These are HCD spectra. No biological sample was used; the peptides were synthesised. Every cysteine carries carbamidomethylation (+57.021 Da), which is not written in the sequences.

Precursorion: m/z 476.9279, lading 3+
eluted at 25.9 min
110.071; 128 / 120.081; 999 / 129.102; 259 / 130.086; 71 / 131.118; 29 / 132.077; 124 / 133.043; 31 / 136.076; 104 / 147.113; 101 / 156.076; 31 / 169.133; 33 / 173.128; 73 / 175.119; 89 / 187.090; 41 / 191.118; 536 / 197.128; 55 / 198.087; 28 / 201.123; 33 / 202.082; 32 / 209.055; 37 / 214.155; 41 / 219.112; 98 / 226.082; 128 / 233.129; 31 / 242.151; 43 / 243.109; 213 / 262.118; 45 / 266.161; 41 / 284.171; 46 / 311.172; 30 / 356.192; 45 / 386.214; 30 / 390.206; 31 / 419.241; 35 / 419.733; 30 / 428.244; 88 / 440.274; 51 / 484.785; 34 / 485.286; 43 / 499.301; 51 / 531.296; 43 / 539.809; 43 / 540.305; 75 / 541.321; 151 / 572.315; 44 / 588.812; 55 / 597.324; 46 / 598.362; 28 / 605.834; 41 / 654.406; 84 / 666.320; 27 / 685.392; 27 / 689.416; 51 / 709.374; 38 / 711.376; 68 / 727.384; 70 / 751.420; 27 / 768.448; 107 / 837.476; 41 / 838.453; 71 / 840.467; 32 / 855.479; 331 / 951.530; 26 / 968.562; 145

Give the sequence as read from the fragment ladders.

Precursor: m/z 476.9279; charge: 3+; neutral mass: 1427.762 Da.

Stepping through the y ions from the C-terminus, beginning from water plus a proton (19.018):
y1 147.113: +128.095 = K
y2 284.171: +137.058 = H
y3 440.274: +156.103 = R
y4 541.321: +101.047 = T
y5 654.406: +113.085 = L/I
y6 768.448: +114.042 = N
y7 855.479: +87.031 = S
y8 968.562: +113.083 = L/I
Going from the last y ion to the whole peptide (MH+): 460.21 = an unread stretch

Together the steps give {460.21}LSNLTRHK, with each open stretch written as its mass. L = Leu or Ile.

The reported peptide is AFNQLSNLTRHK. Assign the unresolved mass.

460.21: AFNQ, 460.207 by calculation
The whole peptide comes to 1427.763 Da, against 1427.762 measured.

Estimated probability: 0.99
Labelled peaks: 147.113 = y1; 284.171 = y2; 440.274 = y3; 541.321 = y4; 654.406 = y5; 768.448 = y6; 855.479 = y7; 428.244 = y7^2+; 968.562 = y8; 484.785 = y8^2+; 605.834 = y10^2+; 219.112 = b2; 129.102 = y1-H2O; 130.086 = y1-NH3; 266.161 = y2-H2O; 751.420 = y6-NH3; 837.476 = y7-H2O; 838.453 = y7-NH3; 419.241 = y7-H2O^2+; 419.733 = y7-NH3^2+; 951.530 = y8-NH3; 539.809 = y9-H2O^2+; 540.305 = y9-NH3^2+; 597.324 = y10-NH3^2+; 191.118 = a2; 173.128 = int. LS-CO; 201.123 = int. LS; 202.082 = int. SN; 214.155 = int. QL-CO; 242.151 = int. QL; 243.109 = int. NQ; 262.118 = int. FN; 356.192 = int. NQL; 485.286 = int. NLTR; 110.071 = imm(H); 120.081 = imm(F)